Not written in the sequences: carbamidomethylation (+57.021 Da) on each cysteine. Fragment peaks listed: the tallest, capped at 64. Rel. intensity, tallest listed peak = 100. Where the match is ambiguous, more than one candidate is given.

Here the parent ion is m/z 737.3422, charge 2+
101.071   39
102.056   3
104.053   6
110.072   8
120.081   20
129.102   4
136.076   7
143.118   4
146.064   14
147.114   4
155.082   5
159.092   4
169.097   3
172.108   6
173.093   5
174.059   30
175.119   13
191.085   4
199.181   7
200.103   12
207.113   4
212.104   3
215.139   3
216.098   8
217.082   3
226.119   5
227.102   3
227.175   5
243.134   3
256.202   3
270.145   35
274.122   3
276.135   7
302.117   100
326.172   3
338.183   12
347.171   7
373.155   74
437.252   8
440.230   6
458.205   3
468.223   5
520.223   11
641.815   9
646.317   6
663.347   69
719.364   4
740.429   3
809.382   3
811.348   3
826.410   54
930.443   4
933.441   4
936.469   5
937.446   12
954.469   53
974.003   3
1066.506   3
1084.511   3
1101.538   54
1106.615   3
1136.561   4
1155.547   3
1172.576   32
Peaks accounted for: 302.117 is b2, 373.155 is b3, 663.347 is y5, 826.410 is y6, 1101.538 is y8, 954.469 is y7, 101.071 is imm(Q), 1172.576 is y9, 174.059 is b1, 120.081 is imm(F), 146.064 is a1, 175.119 is y1, 937.446 is y7-17, 200.103 is QA internal, 338.183 is y2, 520.223 is b4, 641.815 is y10-18(2+), 437.252 is y3, 276.135 is FQ internal, 347.171 is QAF internal, 136.076 is imm(Y), 104.053 is imm(M), 646.317 is y5-17, 172.108 is QA-28 internal, 326.172 is PEV internal, 274.122 is a2, 809.382 is y6-17, 811.348 is b6, 227.102 is PE internal, 1084.511 is y8-17, 102.056 is imm(E), 1155.547 is y9-17
Top candidate: (ac)-MQAFQYPEVYR - 99%
Mods: acetylation on the N-terminus
Elemental formula: C68H96N16O19S
Precursor error: -4.1 ppm
Intensity explained: 80%
Backbone bonds with an ion: 9 of 10
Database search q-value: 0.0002
Order taken from the database: P7-E8

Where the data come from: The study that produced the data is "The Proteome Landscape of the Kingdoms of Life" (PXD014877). Automated in-StageTip (PreOmics iST) lysis, reduction and alkylation at 95 °C, trypsin/LysC digestion; eukaryotic peptides fractionated into 8 high-pH reversed-phase fractions; nanoLC on uPAC micropillar columns, label-free DDA on Q Exactive HF-X. Recorded for this sample: organism: Gallus gallus; fraction: high-pH fraction 7. Proteins were subjected to digestion with trypsin. Frag. method: HCD.